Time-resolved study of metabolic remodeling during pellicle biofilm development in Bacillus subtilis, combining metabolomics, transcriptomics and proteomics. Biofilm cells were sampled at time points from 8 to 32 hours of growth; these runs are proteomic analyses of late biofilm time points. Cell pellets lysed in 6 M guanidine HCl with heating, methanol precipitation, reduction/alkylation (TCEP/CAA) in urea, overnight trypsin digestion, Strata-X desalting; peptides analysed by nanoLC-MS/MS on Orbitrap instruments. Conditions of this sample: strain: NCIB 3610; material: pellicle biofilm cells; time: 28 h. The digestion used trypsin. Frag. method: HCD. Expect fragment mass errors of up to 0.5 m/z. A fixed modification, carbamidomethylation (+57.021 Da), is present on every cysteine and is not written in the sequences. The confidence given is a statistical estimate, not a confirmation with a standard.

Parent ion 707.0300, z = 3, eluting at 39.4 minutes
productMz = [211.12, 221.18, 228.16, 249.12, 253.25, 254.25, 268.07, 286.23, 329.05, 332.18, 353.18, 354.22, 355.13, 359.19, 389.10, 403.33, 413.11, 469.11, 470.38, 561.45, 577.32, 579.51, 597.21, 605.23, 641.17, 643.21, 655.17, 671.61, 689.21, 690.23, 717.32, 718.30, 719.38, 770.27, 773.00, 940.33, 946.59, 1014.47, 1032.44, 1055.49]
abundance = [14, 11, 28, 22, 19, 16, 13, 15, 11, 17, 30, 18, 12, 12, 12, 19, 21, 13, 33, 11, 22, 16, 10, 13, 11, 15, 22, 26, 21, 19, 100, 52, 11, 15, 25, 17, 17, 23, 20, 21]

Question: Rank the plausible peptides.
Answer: {"VQTFVTTTSVDGIDHETLR": "99%"}

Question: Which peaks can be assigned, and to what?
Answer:
b2: 228.16
y14++: 773.00
y5: 655.17
y9: 1055.49
y8: 940.33
y17++: 946.59
y6: 770.27
b2-NH3: 211.12
y3: 389.10
b3: 329.05